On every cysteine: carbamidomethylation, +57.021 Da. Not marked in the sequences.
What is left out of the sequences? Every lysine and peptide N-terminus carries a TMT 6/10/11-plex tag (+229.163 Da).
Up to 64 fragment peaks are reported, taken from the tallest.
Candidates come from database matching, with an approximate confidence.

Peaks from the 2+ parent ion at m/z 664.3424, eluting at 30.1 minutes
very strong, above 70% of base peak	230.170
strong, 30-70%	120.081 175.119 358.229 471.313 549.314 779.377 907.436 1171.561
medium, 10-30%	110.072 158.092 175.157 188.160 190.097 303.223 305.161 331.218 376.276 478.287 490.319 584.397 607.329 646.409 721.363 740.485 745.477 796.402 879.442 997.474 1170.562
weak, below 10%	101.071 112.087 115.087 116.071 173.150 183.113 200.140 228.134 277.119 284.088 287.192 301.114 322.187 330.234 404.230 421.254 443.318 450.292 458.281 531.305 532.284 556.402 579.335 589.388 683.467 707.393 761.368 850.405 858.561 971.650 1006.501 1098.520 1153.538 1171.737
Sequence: TFEGDQVFR [99%]
Modified residues: only the fixed ones
Formula: C57[13C]4H91N14[15N]O18
Matched intensity: 60%
Backbone bonds with an ion: 7 of 8
Species: Danio rerio
Measured neutral mass: 1326.670 Da
Interpreted peaks:
* 175.12 = y1
* 322.19 = y2
* 421.25 = y3
* 549.31 = y4
* 721.36 = y6
* 850.41 = y7
* 997.47 = y8
* 331.22 = b1
* 478.29 = b2
* 607.33 = b3
* 779.38 = b5
* 907.44 = b6
* 1006.50 = b7
* 158.09 = y1-17
* 305.16 = y2-17
* 404.23 = y3-17
* 531.31 = y4-18
* 532.28 = y4-17
* 761.37 = b5-18
* 303.22 = a1
* 450.29 = a2
* 579.34 = a3
* 879.44 = a6
* 200.14 = internal QV-28
* 228.13 = internal QV
* 277.12 = internal FE
* 301.11 = internal GDQ
* 101.07 = imm. Q
* 112.09 = imm. R-17
* 120.08 = imm. F
* 230.17 = cleaved tag
Apparently also in the isolation window: QLIVGVNK, charge 2, m/z 664.93; its peaks: y1 376.28, b2 471.31, y2 490.32, b3 584.40, y3 589.39, y4 646.41, b4 683.47, b5 740.49, y5 745.48, y6 858.56, y7 971.65

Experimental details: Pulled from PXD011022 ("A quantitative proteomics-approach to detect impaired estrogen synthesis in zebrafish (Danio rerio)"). The specimen is from Danio rerio. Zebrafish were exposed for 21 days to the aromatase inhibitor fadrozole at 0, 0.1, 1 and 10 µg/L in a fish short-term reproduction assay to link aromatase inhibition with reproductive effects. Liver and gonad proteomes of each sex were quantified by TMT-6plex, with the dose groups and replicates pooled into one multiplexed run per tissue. Sample conditions: material: testis; time: 21 days exposure. For digestion, trypsin was used. The mass spectrometer used for acquisition was Q Exactive.